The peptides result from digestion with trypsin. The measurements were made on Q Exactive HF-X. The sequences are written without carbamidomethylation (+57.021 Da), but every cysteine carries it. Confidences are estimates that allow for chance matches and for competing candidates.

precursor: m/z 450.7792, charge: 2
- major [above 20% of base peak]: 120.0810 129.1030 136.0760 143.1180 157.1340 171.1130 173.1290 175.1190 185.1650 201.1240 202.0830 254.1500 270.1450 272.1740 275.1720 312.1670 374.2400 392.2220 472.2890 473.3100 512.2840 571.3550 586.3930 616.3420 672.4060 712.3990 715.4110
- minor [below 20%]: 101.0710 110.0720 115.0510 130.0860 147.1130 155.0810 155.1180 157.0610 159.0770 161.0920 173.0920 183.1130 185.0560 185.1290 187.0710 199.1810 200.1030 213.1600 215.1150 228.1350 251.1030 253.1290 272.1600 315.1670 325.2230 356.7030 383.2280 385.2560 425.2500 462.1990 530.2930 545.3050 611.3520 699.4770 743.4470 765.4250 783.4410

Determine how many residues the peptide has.
Peptide length = 9 residues.

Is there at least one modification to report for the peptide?
No modifications to list.

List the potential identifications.
SNIIVVGAK 99%

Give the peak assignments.
* 202.0830 = b2
* 586.3930 = y6
* 473.3100 = y5
* 201.1240 = y2-NH3
* 129.1030 = y1-H2O
* 275.1720 = y3
* 374.2400 = y4
* 699.4770 = y7
* 147.1130 = y1
* 130.0860 = y1-NH3
* 185.0560 = b2-NH3
* 315.1670 = b3

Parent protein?
ESX conserved component EccC2. ESX-2 type VII secretion system protein. Possible membrane protein (eccC2, O05450, Mycobacterium tuberculosis), residues 879 to 887.

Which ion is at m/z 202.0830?
Identity of m/z 202.0830: b2 - the first 2 residues (SN), charge 1+.

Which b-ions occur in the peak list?
b2 and b3.

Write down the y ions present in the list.
y1, y3, y4, y5, y6 and y7.